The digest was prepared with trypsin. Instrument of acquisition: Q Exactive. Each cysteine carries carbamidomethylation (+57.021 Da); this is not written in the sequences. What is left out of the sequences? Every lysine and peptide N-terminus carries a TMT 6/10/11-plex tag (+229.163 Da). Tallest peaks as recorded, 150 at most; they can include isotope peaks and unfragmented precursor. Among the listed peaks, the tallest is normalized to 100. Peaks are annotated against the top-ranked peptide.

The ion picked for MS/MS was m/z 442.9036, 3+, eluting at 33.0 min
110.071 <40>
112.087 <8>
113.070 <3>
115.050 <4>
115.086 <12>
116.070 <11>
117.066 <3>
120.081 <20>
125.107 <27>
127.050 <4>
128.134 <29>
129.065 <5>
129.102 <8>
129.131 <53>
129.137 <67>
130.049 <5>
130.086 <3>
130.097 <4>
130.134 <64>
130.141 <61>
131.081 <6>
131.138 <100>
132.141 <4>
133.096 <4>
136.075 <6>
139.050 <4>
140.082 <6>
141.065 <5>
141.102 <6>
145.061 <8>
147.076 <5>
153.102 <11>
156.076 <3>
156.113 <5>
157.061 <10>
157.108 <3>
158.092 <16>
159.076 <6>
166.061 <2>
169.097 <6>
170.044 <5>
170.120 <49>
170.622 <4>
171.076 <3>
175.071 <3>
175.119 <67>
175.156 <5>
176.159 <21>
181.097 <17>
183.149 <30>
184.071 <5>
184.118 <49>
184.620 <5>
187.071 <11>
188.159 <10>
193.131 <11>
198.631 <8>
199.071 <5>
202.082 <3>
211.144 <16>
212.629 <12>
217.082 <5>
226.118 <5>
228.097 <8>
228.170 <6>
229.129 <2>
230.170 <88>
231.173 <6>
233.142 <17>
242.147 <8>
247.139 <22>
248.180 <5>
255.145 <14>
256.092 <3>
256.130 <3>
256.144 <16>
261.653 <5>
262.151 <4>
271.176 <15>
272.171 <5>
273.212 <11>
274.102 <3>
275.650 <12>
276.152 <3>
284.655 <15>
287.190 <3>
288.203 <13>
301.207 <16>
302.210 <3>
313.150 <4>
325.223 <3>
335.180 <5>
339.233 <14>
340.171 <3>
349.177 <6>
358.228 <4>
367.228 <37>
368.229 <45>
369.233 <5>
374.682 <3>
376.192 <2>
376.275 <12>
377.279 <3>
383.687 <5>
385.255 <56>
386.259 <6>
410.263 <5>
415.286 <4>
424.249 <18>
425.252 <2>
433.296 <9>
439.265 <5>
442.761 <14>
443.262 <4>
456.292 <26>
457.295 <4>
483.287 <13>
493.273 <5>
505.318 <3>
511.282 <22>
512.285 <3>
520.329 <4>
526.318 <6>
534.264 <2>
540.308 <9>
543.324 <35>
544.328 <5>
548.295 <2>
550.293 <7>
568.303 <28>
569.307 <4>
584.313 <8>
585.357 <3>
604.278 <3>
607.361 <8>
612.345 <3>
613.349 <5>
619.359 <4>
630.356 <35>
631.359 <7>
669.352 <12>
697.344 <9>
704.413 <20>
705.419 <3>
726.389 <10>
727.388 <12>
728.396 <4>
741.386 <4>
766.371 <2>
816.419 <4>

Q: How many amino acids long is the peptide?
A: 11 residues.

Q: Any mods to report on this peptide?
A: No reportable modification.

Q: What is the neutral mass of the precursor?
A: Take the m/z, subtract 1.00728, multiply what remains by 3, and you get 1325.689 Da.

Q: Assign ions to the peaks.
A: 175.12 is y1, 288.20 is y2, 385.26 is y3, 193.13 is y3^2, 456.29 is y4, 543.32 is y5, 630.36 is y6, 816.42 is y8, 367.23 is b1, 184.12 is b1^2, 424.25 is b2, 212.63 is b2^2, 511.28 is b3, 256.14 is b3^2, 568.30 is b4, 284.66 is b4^2, 697.34 is b5, 349.18 is b5^2, 157.11 is y1-H2O, 158.09 is y1-NH3, 271.18 is y2-NH3, 368.23 is y3-NH3, 439.27 is y4-NH3, 612.35 is y6-H2O, 741.39 is y7-H2O, 493.27 is b3-H2O, 247.14 is b3-H2O^2, 550.29 is b4-H2O, 275.65 is b4-H2O^2, 340.17 is b5-H2O^2, 766.37 is b6-H2O, 383.69 is b6-H2O^2, 339.23 is a1, 483.29 is a3, 540.31 is a4, 669.35 is a5, 117.07 is internal GS-CO, 127.05 is internal GS-H2O, 131.08 is internal SA-CO, 141.07 is internal SA-H2O, 141.10 is internal AP-CO, 145.06 is internal GS, 147.08 is internal SS-CO, 157.06 is internal SS-H2O, 159.08 is internal SA, 169.10 is internal AP, 175.07 is internal SS, 183.15 is internal PL-CO, 184.07 is internal GSG-H2O, 187.07 is internal GE, 199.07 is internal ES-H2O, 202.08 is internal GSG, 211.14 is internal PL, 217.08 is internal ES, 256.09 is internal SGE-H2O, 256.13 is internal SAP, 274.10 is internal SGE, 110.07 is imm. H, 112.09 is imm. R-NH3, 230.17 is intact tag, 128.13 is reporter, 129.13 is reporter, 129.14 is reporter, 130.13 is reporter, 130.14 is reporter, 131.14 is reporter, 132.14 is reporter 13C, 184.62 is b1^2 13C, 231.17 is intact tag 13C, 276.15 is b4-H2O^2 13C, 369.23 is y3-NH3 13C, 386.26 is y3 13C, 425.25 is b2 13C, 457.30 is y4 13C, 512.29 is b3 13C, 544.33 is y5 13C, 569.31 is b4 13C, 631.36 is y6 13C

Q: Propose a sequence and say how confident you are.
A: HGSGESSAPLR
P(correct): 99%
Other possibilities: nothing close

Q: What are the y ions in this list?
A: y1, y2, y3, y4, y5, y6 and y8.

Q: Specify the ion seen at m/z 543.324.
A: The ion y5 gives the peak at m/z 543.324; it corresponds to the last 5 residues (SAPLR), charge 1+.

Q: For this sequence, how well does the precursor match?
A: Error -0.1 ppm vs. calculated m/z 442.9036.